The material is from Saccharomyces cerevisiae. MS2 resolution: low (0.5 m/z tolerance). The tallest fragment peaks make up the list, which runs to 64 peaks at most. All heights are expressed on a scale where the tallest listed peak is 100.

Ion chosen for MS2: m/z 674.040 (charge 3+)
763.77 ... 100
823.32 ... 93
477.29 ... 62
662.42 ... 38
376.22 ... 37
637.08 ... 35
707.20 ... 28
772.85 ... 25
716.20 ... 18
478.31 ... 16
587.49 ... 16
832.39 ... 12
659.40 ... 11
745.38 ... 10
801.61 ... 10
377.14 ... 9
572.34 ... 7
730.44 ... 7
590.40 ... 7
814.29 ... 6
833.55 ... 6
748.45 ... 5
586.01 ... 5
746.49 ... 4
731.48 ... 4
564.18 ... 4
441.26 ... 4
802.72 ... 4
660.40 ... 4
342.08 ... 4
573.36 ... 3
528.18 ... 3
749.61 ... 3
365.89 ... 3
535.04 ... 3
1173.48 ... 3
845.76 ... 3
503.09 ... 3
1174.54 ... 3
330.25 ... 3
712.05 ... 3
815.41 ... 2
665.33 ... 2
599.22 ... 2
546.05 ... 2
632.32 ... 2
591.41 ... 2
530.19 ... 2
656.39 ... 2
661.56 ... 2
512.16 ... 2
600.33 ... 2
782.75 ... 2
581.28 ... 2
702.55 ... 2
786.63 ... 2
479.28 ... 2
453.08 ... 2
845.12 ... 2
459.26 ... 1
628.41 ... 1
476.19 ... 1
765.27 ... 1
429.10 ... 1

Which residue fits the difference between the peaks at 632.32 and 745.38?
The distance between the peaks is 113.06, which fits the residue mass of leucine or isoleucine (L/I), 113.08.

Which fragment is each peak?
376.22 = y1, 377.14 = y1+i, 477.29 = y2, 478.31 = y2+i, 572.34 = y3-H2O, 587.49 = b8(2+), 590.40 = y3, 591.41 = y3+i, 632.32 = b3, 637.08 = b9(2+), 659.40 = y4-H2O, 707.20 = b11-H2O(2+) or b11-NH3(2+), 716.20 = b11(2+), 730.44 = y5-H2O, 745.38 = b4, 746.49 = b4+i, 748.45 = y5, 749.61 = y5+i, 772.85 = b12(2+), 823.32 = b13(2+), 832.39 = b5, 833.55 = b5+i, 1173.48 = b8

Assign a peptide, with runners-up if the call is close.
[TMT6plex]-C[Carbamidomethyl]LELSPDEVASLTK[TMT6plex]
Probability: 99%

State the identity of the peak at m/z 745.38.
The annotation at m/z 745.38 is b4, which stands for the first 4 residues (CLEL), charge 1+.

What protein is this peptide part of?
Alpha-1,2-mannosyltransferase MNN2 (MNN2, P38069), residues 136 to 149.